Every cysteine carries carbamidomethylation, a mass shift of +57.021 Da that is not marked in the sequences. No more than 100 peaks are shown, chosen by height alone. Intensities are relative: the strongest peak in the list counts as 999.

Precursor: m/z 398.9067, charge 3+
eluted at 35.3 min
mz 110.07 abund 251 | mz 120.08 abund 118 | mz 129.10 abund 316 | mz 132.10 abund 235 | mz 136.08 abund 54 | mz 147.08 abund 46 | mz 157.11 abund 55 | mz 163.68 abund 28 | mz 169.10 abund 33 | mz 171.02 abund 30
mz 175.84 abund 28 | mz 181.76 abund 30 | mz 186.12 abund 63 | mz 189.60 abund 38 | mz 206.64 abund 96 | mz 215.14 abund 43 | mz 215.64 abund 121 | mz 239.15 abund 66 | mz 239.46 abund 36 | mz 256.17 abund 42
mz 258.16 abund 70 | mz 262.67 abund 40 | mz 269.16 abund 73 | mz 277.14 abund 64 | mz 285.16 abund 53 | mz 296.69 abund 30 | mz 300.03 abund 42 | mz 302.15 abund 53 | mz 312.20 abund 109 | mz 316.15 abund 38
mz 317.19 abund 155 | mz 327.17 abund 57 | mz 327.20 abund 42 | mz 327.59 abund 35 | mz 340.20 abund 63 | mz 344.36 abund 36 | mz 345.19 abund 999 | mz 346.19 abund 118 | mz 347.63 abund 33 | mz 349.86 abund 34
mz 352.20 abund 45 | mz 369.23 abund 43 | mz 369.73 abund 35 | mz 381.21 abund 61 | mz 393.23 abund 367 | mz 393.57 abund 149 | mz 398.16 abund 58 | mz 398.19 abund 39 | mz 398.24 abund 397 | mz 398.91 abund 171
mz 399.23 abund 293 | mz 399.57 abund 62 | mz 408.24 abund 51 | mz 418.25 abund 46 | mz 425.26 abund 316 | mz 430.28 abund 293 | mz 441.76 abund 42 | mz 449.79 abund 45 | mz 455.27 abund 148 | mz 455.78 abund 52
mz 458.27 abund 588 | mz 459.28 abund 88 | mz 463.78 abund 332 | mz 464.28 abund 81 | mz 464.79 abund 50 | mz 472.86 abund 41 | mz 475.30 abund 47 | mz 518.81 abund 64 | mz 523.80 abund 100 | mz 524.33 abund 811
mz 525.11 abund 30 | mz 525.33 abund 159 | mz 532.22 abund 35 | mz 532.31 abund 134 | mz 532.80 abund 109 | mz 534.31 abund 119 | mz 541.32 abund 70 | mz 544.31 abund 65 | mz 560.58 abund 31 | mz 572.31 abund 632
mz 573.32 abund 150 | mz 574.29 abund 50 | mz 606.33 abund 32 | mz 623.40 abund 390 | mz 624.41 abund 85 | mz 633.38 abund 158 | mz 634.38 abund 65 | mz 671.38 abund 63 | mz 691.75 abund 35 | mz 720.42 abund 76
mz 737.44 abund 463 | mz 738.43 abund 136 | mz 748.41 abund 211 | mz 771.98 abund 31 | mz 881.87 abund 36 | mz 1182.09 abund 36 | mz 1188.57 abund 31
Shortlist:
- RTSINVVRHL: 99%
PTMs: none
Calculated mass: 1193.6993 Da
Mass error: -0.9 ppm
From protein: Carbamoyl-phosphate synthase [ammonia], mitochondrial (CPS1, P31327)
Organism: Homo sapiens
Explained peaks: 132.10 (y(1)+); 269.16 (y(2)+); 425.26 (y(3)+); 524.33 (y(4)+); 262.67 (y(4)++); 623.40 (y(5)+); 312.20 (y(5)++); 737.44 (y(6)+); 369.23 (y(6)++); 258.16 (b(2)+); 345.19 (b(3)+); 458.27 (b(4)+); 572.31 (b(5)+); 671.38 (b(6)+); 463.78 (b(8)++); 532.31 (b(9)++); 408.24 (y(3)-NH3+); 720.42 (y(6)-NH3+); 455.27 (b(8)-NH3++); 523.80 (b(9)-NH3++); 317.19 (a(3)+); 430.28 (a(4)+); 393.23 (p-NH3+++); 398.91 (p+++); 256.17 (int(VR)); 327.20 (int(INV)); 110.07 (imm H); 346.19 (b(3)+ isotope); 369.73 (y(6)++ isotope); 393.57 (p-NH3+++ isotope); 459.28 (b(4)+ isotope); 464.28 (b(8)++ isotope); 525.33 (y(4)+ isotope); 573.32 (b(5)+ isotope); 624.41 (y(5)+ isotope)

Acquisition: In terms of species, the sample is from Homo sapiens. Ion dissociation was performed by HCD.